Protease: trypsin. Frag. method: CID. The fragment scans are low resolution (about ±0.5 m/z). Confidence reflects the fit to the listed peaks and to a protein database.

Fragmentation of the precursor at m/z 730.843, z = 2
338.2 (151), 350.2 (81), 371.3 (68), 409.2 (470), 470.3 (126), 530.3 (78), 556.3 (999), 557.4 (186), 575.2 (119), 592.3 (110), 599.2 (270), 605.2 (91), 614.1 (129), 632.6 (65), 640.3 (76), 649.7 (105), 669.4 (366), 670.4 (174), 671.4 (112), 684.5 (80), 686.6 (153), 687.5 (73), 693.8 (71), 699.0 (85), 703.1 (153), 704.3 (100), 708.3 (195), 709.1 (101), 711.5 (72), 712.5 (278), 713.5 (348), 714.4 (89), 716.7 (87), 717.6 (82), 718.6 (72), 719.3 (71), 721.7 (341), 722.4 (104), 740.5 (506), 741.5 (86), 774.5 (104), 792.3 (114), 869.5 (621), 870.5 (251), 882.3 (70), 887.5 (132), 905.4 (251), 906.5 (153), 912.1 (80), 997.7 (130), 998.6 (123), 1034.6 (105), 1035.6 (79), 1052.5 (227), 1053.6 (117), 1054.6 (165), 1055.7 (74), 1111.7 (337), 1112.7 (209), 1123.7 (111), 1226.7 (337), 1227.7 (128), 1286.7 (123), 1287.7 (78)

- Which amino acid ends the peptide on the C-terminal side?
  Arginine, R.

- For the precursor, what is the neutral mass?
  1459.671 Da, calculated as (m/z − 1.00728) × 2.

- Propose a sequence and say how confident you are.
  YADGGQEALFAYR (99%)

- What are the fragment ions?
  338.2: y2
350.2: b3
409.2: y3
556.3: y4
557.4: y4 isotope
575.2: b6-NH3
592.3: b6
614.1: y11++
640.3: y12-H2O++
649.7: y12++
669.4: y5
670.4: y5 isotope
721.7: parent-H2O++
740.5: y6
741.5: y6 isotope
792.3: b8
869.5: y7
870.5: y7 isotope
887.5: b9-H2O
905.4: b9
906.5: b9 isotope
997.7: y8
1052.5: b10
1053.6: b10 isotope
1054.6: y9
1055.7: y9 isotope
1111.7: y10
1112.7: y10 isotope
1123.7: b11
1226.7: y11
1227.7: y11 isotope
1286.7: b12
1287.7: b12 isotope

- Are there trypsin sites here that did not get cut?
  Zero missed sites.